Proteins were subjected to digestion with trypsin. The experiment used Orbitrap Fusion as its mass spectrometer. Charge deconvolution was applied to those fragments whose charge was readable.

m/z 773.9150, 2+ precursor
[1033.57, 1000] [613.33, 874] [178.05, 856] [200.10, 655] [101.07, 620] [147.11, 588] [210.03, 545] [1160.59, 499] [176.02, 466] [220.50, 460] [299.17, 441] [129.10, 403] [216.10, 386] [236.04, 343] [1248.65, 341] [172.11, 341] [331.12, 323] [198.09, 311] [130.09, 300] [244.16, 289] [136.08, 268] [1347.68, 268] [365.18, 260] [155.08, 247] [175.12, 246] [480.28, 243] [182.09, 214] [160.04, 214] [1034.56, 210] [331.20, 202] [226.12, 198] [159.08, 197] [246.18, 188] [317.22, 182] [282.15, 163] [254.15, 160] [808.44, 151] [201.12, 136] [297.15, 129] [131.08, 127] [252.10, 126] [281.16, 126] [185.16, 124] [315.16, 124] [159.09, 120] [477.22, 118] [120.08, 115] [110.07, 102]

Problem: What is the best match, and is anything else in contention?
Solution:
  QAVTNPQNTLYAVK | 99%

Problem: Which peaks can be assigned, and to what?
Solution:
  147.11 y_1+ +K
  246.18 y_2+ +V
  317.22 y_3+ +A
  480.28 y_4+ +Y
  1033.57 y_9+
  1248.65 y_11+ +TN
  200.10 b_2+ +QA
  299.17 b_3+ +V
  129.10 y_1-H2O+
  130.09 y_1-NH3+
  182.09 b_2-H2O+
  281.16 b_3-H2O+
  282.15 b_3-NH3+
  101.07 a_1+
  172.11 a_2+
  136.08 immonium Y

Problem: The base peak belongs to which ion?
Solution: For m/z 1033.57, the assignment is y_9+: the last 9 residues (PQNTLYAVK), charge 1+.

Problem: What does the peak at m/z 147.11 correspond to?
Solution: Identity of m/z 147.11: y_1+ - the last residue (K), charge 1+.

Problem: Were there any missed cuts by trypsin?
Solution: Count: 0.

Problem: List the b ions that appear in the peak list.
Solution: b2 and b3.